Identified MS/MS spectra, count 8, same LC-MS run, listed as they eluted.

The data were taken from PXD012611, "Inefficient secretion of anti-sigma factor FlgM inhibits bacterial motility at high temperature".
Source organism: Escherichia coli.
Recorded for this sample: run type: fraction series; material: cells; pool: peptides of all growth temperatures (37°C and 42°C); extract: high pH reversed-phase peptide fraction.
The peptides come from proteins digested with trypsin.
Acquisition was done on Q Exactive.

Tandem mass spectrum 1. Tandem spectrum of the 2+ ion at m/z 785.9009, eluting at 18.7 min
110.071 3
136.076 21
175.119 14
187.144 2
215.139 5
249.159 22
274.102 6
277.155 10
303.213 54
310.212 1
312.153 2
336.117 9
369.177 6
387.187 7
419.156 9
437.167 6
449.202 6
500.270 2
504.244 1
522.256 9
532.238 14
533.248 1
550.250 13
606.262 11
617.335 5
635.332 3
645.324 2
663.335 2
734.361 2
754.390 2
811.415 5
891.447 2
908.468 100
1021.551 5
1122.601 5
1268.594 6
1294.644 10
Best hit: IYGDTIPGHQADKR
Match confidence: confident
Residues the ladder does not order: I1-Y2, G3-D4, Q10-D12
Peak assignments: 908.468 is y8+, 303.213 is y2+, 249.159 is a2+, 136.076 is immonium Y, 532.238 is b5-H2O+, 175.119 is y1+, 550.250 is b5+, 606.262 is int. PGHQAD, 1294.644 is y12+, 277.155 is b2+, 336.117 is int. YGD, 522.256 is a5+, 387.187 is int. GDTI, 437.167 is int. YGDT, 449.202 is b4+, 274.102 is int. GDT, 1268.594 is b12+, 215.139 is int. TI, 617.335 is y5+, 811.415 is y7+, 1122.601 is y10+, 1021.551 is y9+, 110.071 is immonium H, 645.324 is b6-H2O+, 891.447 is y8-NH3+, 187.144 is int. TI-CO, 663.335 is b6+, 754.390 is y6+, 533.248 is b10-NH3++

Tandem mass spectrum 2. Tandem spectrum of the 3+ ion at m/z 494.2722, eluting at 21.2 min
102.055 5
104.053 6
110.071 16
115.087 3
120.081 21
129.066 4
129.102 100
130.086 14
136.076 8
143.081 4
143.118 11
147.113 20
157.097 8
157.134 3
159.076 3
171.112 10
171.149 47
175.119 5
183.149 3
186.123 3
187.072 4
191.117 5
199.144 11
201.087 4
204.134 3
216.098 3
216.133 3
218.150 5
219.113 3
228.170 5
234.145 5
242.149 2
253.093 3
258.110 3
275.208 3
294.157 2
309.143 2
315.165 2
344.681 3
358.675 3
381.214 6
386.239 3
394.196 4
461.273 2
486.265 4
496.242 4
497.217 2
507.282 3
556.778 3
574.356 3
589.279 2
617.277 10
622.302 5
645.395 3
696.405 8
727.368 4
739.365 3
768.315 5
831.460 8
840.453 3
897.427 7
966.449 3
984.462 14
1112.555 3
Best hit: VVAVKSGTGSVDYAK
Match confidence: confident
Residues the ladder does not order: A3-V4, G7-T8, G9-V11
Peak assignments: 129.102 is y1-H2O+, 171.149 is a2+, 147.113 is y1+, 130.086 is y1-NH3+, 984.462 is y10+, 199.144 is b2+, 136.076 is immonium Y, 897.427 is y9+, 381.214 is y3+, 218.150 is y2+, 496.242 is y4+, 966.449 is y10-H2O+, 216.098 is int. GTG, 386.239 is int. AVKS, 1112.555 is y11+, 739.365 is y7+, 556.778 is y11++

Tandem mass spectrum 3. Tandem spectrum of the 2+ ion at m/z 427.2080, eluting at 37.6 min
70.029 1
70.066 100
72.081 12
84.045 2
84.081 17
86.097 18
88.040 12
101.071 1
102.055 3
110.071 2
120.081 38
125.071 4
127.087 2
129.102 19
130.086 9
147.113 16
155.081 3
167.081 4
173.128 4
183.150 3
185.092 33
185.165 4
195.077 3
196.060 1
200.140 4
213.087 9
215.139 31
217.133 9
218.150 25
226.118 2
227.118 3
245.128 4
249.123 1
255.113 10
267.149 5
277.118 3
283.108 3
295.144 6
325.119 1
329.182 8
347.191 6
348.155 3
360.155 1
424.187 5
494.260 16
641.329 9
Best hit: DPFFEAK
Match confidence: confident
Residues the ladder does not order: D1-P2
Peak assignments: 70.066 is immonium P, 120.081 is immonium F, 185.092 is a2+, 218.150 is y2+, 129.102 is y1-H2O+, 84.081 is immonium K-NH3, 147.113 is y1+, 494.260 is y4+, 88.040 is a1+, 130.086 is y1-NH3+, 213.087 is b2+, 641.329 is y5+, 217.133 is int. PF-CO, 329.182 is y3-H2O+, 295.144 is int. FF, 347.191 is y3+, 267.149 is int. FF-CO, 424.187 is int. FFE, 245.128 is int. PF, 200.140 is y2-H2O+, 277.118 is int. FE, 348.155 is int. FEA, 195.077 is b2-H2O+, 102.055 is immonium E, 84.045 is immonium E-H2O, 360.155 is b3+, 249.123 is int. FE-CO

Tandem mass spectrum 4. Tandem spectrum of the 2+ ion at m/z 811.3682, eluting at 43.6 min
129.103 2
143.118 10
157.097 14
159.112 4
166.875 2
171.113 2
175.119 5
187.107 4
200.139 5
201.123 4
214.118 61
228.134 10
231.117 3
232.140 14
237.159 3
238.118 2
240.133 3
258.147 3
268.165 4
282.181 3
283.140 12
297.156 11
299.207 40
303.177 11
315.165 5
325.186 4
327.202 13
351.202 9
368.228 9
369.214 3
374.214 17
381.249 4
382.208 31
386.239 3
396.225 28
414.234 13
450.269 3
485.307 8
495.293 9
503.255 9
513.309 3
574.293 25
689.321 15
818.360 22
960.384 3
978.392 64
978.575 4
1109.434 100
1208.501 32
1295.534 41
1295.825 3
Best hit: VGGLSVMC(cam)EDAEAAGR
Match confidence: confident
Residues the ladder does not order: V1-G2
Peak assignments: 1109.434 is y10+, 978.392 is y9+, 214.118 is b3+, 1295.534 is y12+, 299.207 is a4+, 1208.501 is y11+, 396.225 is b5-H2O+, 574.293 is y6+, 818.360 is y8+, 374.214 is y4+, 689.321 is y7+, 157.097 is b2+, 232.140 is y2+, 327.202 is b4+, 414.234 is b5+, 303.177 is y3+, 143.118 is int. GL-CO, 228.134 is int. GGL, 495.293 is b6-H2O+, 503.255 is y5+, 315.165 is int. GGLS, 175.119 is y1+, 159.112 is int. SV-CO, 187.107 is int. SV, 201.123 is int. LS, 386.239 is a5+, 240.133 is int. GLS-H2O, 960.384 is y9-H2O+, 258.147 is int. GLS, 231.117 is int. VM, 129.103 is a2+, 171.113 is int. GL

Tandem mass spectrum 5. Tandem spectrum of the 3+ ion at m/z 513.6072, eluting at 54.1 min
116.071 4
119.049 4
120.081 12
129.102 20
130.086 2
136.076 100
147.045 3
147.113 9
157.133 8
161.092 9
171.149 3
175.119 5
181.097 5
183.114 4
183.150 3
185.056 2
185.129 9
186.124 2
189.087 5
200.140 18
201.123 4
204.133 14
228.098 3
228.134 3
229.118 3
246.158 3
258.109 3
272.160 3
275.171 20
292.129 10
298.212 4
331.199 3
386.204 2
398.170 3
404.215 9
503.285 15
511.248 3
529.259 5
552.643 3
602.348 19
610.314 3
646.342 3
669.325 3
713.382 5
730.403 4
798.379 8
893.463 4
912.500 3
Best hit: TSSTGLVYQVVEAGK
Match confidence: confident
Residues the ladder does not order: T1-S2, S3-V7
Peak assignments: 136.076 is immonium Y, 129.102 is y1-H2O+, 275.171 is y3+, 602.348 is y6+, 200.140 is int. QV-CO, 503.285 is y5+, 204.133 is y2+, 292.129 is int. YQ, 161.092 is a2+, 147.113 is y1+, 404.215 is y4+, 189.087 is b2+, 713.382 is y7-NH3+, 529.259 is b6-H2O+, 730.403 is y7+, 201.123 is int. VE-CO, 893.463 is y8+, 646.342 is b7+, 258.109 is b3-H2O+, 228.134 is int. QV, 229.118 is int. VE, 272.160 is int. TGL, 386.204 is y4-H2O+, 130.086 is y1-NH3+, 186.124 is y2-H2O+

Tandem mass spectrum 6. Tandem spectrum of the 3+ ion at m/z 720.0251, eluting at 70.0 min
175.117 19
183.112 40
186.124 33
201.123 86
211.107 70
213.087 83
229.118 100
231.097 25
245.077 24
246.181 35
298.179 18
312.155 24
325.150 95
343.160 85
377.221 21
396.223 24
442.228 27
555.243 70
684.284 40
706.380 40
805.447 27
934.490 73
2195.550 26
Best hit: EVNVPDIGGDEVEVTEVMVK
Match confidence: probable
Residues the ladder does not order: E1-V2, P5-V12, T15-V17, V19-K20
Peak assignments: 229.118 is b2+, 325.150 is b3-H2O+, 201.123 is a2+, 343.160 is b3+, 213.087 is int. PD, 934.490 is y8+, 211.107 is b2-H2O+, 555.243 is int. PDIGGD, 706.380 is y6+, 246.181 is y2+, 442.228 is b4+, 805.447 is y7+, 231.097 is int. TE, 312.155 is int. VPD, 245.077 is int. DE, 377.221 is y3+

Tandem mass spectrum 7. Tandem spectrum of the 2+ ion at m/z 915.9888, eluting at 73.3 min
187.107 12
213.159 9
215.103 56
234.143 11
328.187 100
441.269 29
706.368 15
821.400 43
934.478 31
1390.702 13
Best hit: DVLIVEDIIDSGNTLSK
Match confidence: probable
Residues the ladder does not order: D1-V2, V5-I8, S11-L15, S16-K17
Peak assignments: 328.187 is b3+, 215.103 is b2+, 821.400 is y8+, 934.478 is y9+, 441.269 is b4+, 706.368 is y7+, 1390.702 is y13+, 187.107 is a2+, 234.143 is y2+, 213.159 is int. VL

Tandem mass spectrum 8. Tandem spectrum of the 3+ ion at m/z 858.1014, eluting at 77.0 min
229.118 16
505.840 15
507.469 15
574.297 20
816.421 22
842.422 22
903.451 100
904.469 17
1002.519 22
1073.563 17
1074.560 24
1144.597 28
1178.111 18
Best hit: VTQQNASLVEEASAAAVSLEEQAAR
Match confidence: probable
Residues the ladder does not order: V1-A14, L19-E20, E21-R25
Peak assignments: 903.451 is y8+, 1144.597 is y11+, 1002.519 is y9+, 816.421 is y7+, 574.297 is y5+, 1073.563 is y10+, 229.118 is int. VE